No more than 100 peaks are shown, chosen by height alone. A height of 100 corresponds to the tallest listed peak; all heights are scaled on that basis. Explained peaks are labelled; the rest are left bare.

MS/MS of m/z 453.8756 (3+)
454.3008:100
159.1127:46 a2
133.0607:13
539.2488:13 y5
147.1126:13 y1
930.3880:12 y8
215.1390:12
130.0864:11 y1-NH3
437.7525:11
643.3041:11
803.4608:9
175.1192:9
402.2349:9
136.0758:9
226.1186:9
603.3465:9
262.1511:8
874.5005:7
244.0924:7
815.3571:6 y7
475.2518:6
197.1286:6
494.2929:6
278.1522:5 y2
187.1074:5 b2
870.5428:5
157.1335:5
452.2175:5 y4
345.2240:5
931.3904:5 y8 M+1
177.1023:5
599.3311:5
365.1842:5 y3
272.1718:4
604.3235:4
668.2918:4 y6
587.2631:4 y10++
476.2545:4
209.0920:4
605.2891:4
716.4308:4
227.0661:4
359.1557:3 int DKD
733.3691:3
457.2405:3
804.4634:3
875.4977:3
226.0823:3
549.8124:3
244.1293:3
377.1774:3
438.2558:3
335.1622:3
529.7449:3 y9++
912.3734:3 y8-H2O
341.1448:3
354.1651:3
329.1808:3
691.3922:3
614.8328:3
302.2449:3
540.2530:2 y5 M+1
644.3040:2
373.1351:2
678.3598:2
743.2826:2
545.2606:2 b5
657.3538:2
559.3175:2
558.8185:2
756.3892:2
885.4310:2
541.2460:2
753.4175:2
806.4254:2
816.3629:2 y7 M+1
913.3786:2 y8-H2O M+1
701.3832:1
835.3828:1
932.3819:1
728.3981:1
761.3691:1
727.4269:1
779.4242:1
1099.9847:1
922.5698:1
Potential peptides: {"SVDKDFESSSMK": 0.99}
Modifications: none
Calculated monoisotopic mass: 1358.6024 Da
Mass error: +1.9 ppm
Intensity explained: 29%
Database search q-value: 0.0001
From protein: E3 ubiquitin-protein ligase RBBP6 (Rbbp6, P97868)
Protein positions: 1155-1166
Species: Mus musculus
Order not fixed by the main ion series: S1-V2
Likely interfering peptide: DQELASLKEQAK, charge 3, m/z 453.91; its peaks: 244.0924 b2, 373.1351 b3, 475.2518 y4, 603.3465 y5, 716.4308 y6, 803.4608 y7, 874.5005 y8

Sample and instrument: This one is from Mus musculus. The study asks which proteins interact with the ubiquitin ligase Uhrf2 in hepatocytes, since Uhrf2 regulates liver regeneration. AML12 cells with doxycycline-inducible Uhrf2-BioID were biotin-labelled, some also treated with the proteasome inhibitor MG-132, and biotinylated proteins were pulled down with streptavidin for mass spectrometry. Cells lysed in BioID buffer; biotinylated proteins captured on streptavidin Dynabeads, washed, on-bead trypsin digestion overnight; peptides in 3% acetonitrile/0.1% formic acid analysed by LC-MS/MS on a Q Exactive HF. Sample details: strain: AML12; material: hepatocyte cell line cells; genotype: doxycycline-inducible Uhrf2-BioID; treatment: doxycycline + MG-132; dose: doxycycline 10 ug/ml, MG-132 5 uM; medium: DMEM, 10% FBS, 1% penicillin/streptomycin, 50 uM biotin; extract: streptavidin pull-down of biotinylated proteins. The proteins underwent trypsin digestion. Note that the instrument was Q Exactive HF.